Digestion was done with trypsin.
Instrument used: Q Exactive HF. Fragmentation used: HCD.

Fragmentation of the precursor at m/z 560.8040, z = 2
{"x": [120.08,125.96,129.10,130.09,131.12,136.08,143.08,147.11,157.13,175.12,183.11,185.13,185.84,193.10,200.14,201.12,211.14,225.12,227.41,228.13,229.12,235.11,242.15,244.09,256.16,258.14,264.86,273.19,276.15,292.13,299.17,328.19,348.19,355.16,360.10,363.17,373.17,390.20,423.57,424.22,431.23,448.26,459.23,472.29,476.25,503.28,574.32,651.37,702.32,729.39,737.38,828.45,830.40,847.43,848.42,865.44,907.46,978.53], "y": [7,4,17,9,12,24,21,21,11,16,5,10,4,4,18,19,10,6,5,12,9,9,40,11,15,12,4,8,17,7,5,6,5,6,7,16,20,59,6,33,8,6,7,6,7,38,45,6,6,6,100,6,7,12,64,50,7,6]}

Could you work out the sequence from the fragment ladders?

For precursor m/z 560.8040 and charge 2+: neutral mass 1119.593 Da.

y series, C-terminal residue first, counted from water plus a proton (19.018):
y1 147.11: +128.09 = K
y2 276.15: +129.04 = E
y3 390.20: +114.05 = N
y4 503.28: +113.08 = L/I
y5 574.32: +71.04 = A
y6 737.38: +163.06 = Y
y7 865.44: +128.06 = Q
y8 978.53: +113.09 = L/I
MH+ minus the last y ion: 142.07 = possibly A + A

In the b series, reading runs from the N-terminus and begins at a proton (1.007):
b2 143.08: +142.07 = possibly A + A
b3 256.16: +113.08 = L/I

That gives [142.07 Da]LQYALNEK; these steps do not settle the rest. Mass does not tell L from I, so L stands for either.

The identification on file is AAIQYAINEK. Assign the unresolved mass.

- AA: calculated 142.074, observed 142.07
Calculated mass 1119.592 Da; observed 1119.593 Da.

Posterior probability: 0.99
Ion assignments: 147.11 = y1; 276.15 = y2; 390.20 = y3; 503.28 = y4; 574.32 = y5; 737.38 = y6; 865.44 = y7; 978.53 = y8; 143.08 = b2; 256.16 = b3; 129.10 = y1-H2O; 130.09 = y1-NH3; 258.14 = y2-H2O; 373.17 = y3-NH3; 847.43 = y7-H2O; 848.42 = y7-NH3; 424.22 = y7-H2O^2; 157.13 = int(AI-CO); 185.13 = int(AI); 200.14 = int(IN-CO); 228.13 = int(IN); 235.11 = int(YA); 242.15 = int(IQ); 244.09 = int(NE); 292.13 = int(QY); 299.17 = int(AIN); 348.19 = int(YAI); 363.17 = int(QYA); 476.25 = int(AIQY); 136.08 = imm. Y